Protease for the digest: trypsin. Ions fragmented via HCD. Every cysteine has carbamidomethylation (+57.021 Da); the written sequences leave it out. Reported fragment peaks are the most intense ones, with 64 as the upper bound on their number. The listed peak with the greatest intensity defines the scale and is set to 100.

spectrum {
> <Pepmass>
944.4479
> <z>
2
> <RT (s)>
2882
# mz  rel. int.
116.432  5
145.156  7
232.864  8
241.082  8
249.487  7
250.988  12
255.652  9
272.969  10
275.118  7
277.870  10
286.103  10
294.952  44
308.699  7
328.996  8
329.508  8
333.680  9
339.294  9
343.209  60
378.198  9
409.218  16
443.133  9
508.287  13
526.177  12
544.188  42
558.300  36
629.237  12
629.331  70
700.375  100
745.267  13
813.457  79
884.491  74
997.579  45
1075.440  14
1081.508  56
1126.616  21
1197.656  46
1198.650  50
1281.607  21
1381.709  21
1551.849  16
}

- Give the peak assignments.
  b2-H2O = 241.082, y3 = 343.209, b4-H2O = 443.133, b5-H2O = 544.188, y5 = 558.300, y6 = 629.331, y7 = 700.375, y8 = 813.457, y9 = 884.491, y10 = 997.579, b10 = 1075.440, y11 = 1126.616, y12 = 1197.656, y12 iso1 = 1198.650

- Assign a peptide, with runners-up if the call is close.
  EESDTEAELALAASQPAR
Confidence: 99%